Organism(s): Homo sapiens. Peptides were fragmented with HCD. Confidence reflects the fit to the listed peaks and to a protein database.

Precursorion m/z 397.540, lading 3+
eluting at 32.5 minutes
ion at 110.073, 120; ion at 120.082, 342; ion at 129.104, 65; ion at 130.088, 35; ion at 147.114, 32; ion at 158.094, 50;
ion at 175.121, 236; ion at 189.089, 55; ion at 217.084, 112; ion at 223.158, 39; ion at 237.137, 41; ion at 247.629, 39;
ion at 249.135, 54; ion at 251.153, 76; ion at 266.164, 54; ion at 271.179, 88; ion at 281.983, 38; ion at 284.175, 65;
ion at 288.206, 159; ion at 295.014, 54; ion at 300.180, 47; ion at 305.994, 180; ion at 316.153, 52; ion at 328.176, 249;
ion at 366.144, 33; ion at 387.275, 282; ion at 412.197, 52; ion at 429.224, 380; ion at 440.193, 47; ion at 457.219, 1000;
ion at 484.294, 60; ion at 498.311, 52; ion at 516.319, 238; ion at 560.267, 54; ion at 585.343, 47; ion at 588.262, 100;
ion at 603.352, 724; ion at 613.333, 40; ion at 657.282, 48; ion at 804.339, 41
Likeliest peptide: RGNEMSEVLR - 99%
Molecular formula: C47H83N17O17S | Calculated monoisotopic mass: 1189.5874 Da | Share of listed intensity explained: 74% | Backbone bonds with an ion: 7 of 9 | Taxon: Homo sapiens | Order taken from the database: R1-N3
Peak assignments: y1-NH3 158.09 | y1 175.12 | internal-SE-CO 189.09 | internal-SE 217.08 | y2-NH3 271.18 | y2 288.21 | a3 300.18 | internal-SEV 316.15 | b3 328.18 | y3 387.28 | a4 429.22 | b4-NH3 440.19 | b4 457.22 | y4-H2O 498.31 | y4 516.32 | a5 560.27 | y5-H2O 585.34 | b5 588.26 | y5 603.35 | b6-H2O 657.28 | b7 804.34